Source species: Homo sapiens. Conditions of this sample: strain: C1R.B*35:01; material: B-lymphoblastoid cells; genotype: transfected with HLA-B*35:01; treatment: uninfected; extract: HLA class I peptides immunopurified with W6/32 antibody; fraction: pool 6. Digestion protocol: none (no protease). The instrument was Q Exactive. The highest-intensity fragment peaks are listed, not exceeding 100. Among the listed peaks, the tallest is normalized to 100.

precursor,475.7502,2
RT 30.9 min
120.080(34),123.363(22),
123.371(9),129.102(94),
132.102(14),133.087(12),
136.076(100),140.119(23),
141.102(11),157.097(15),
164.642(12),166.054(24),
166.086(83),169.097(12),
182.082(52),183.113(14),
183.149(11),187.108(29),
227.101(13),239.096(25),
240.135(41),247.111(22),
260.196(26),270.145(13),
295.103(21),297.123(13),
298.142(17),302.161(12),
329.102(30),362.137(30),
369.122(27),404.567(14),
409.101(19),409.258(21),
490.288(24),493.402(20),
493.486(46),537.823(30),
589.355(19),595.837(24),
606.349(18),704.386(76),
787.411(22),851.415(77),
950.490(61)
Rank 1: VM(+15.99)DVTEKL, 99%
Mods: oxidation on M2
Molecular formula: C40H71N9O15S
Monoisotopic mass: 949.4790 Da
Precursor mass error: +7.2 ppm
Explained intensity: 28%
Cleavages seen: 6 of 7
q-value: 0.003
From protein: Filamin-A-interacting protein 1 (FILIP1, Q7Z7B0)
Protein's organism: Homo sapiens
Observed mass: 949.486 Da
Order not shown by the fragments: T5-E6
Assigned peaks: 132.102: y(1), 260.196: y(2), 490.288: y(4), 589.355: y(5), 704.386: y(6), 851.415: y(7), 247.111: b(2), 362.137: b(3), 183.113: b(2)-64, 298.142: b(3)-64, 950.490: prec